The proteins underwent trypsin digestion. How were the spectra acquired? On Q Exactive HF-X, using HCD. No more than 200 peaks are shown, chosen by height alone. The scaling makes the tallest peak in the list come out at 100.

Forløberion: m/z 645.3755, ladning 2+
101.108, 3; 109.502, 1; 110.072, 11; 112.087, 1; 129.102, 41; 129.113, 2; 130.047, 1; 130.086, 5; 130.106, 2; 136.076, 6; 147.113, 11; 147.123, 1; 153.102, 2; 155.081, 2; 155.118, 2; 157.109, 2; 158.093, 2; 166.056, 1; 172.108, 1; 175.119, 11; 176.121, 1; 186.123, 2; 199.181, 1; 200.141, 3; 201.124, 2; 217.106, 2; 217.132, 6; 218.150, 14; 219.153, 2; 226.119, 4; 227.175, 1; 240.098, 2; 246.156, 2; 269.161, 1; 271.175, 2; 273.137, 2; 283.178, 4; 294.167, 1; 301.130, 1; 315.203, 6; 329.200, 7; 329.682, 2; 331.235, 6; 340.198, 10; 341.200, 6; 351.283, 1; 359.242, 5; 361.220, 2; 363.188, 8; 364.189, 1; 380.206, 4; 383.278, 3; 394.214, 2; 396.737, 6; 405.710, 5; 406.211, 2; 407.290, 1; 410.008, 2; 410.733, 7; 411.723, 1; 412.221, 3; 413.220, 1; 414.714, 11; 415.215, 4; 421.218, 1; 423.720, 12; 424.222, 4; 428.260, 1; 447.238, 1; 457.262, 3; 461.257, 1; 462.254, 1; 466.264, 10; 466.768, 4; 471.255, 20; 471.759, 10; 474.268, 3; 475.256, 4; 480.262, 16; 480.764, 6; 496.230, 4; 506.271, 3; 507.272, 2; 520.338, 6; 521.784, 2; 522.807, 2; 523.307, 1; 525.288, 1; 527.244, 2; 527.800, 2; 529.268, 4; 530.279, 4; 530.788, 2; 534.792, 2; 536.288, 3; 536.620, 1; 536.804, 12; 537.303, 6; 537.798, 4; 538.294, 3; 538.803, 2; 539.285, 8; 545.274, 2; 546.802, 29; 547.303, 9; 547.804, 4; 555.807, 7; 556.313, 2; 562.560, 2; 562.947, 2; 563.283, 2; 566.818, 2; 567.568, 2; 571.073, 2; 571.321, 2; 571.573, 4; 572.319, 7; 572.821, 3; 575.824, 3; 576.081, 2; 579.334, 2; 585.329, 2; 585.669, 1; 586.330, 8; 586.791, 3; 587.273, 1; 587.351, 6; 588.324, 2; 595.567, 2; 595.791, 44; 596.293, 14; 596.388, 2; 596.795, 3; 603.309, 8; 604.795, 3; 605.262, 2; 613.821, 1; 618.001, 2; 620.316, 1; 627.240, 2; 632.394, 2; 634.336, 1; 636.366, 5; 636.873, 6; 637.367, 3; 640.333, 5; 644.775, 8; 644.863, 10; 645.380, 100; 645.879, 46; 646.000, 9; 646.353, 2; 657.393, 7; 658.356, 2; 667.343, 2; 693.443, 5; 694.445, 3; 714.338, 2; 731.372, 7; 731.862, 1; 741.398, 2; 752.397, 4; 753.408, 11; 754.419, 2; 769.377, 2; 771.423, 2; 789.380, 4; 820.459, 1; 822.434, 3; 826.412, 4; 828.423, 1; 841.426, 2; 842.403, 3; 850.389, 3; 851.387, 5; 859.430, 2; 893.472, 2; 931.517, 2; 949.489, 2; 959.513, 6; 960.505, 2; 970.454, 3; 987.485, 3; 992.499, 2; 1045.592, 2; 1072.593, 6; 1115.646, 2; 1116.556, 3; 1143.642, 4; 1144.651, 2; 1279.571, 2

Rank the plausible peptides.
RGHGHLTSLLAK - firm

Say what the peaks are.
147.113 = y1 | 218.150 = y2 | 331.235 = y3 | 632.394 = y6 | 545.274 = b5 | 658.356 = b6 | 329.682 = b6 2+ | 380.206 = b7 2+ | 423.720 = b8 2+ | 959.513 = b9 | 480.262 = b9 2+ | 1072.593 = b10 | 536.804 = b10 2+ | 1143.642 = b11 | 572.319 = b11 2+ | 129.102 = y1-H2O | 130.086 = y1-NH3 | 200.141 = y2-H2O | 201.124 = y2-NH3 | 1115.646 = y11-H2O | 640.333 = b6-H2O | 741.398 = b7-H2O | 828.423 = b8-H2O | 414.714 = b8-H2O 2+ | 471.255 = b9-H2O 2+ | 527.800 = b10-H2O 2+ | 129.113 = a1 | 931.517 = a9 | 636.366 = p-H2O 2+ | 636.873 = p-NH3 2+ | 101.108 = immonium K | 110.072 = immonium H | 112.087 = immonium R-NH3 | 219.153 = y2 isotope | 415.215 = b8-H2O 2+ isotope | 424.222 = b8 2+ isotope | 471.759 = b9-H2O 2+ isotope | 480.764 = b9 2+ isotope | 537.303 = b10 2+ isotope | 572.821 = b11 2+ isotope | 1144.651 = b11 isotope
Apparently also in the isolation window: LLRHHYEQQQEDLAR (3+), giving 175.119 = y1 | 227.175 = b2 | 246.156 = y2 | 359.242 = y3 | 383.278 = b3 | 474.268 = y4 | 520.338 = b4 | 603.309 = y5 | 657.393 = b5 | 731.372 = y6 | 820.459 = b6 | 859.430 = y7 | 987.485 = y8